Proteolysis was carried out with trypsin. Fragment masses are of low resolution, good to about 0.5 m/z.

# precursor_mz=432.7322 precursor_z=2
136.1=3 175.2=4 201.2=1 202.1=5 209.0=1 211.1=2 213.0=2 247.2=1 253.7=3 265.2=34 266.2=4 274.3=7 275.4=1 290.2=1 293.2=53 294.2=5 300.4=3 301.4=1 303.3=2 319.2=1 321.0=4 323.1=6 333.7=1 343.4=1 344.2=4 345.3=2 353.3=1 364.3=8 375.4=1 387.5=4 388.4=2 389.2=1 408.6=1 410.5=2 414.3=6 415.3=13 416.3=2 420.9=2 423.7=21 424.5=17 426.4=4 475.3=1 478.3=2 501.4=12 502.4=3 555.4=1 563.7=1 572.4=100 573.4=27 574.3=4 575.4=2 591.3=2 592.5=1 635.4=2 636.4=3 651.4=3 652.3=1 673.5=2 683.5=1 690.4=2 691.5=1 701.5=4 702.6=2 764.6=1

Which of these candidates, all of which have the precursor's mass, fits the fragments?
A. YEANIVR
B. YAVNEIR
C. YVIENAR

The answer is YEANIVR, option A.

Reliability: secure, 99%
Identified fragments: y1 175.2, a2 265.2, y2 274.3, b2 293.2, b3 364.3, y3 387.5, p-H2O++ 423.7, b4 478.3, y4 501.4, y4 iso1 502.4, y5 572.4, b6-NH3 673.5, y6 701.5, y6 iso1 702.6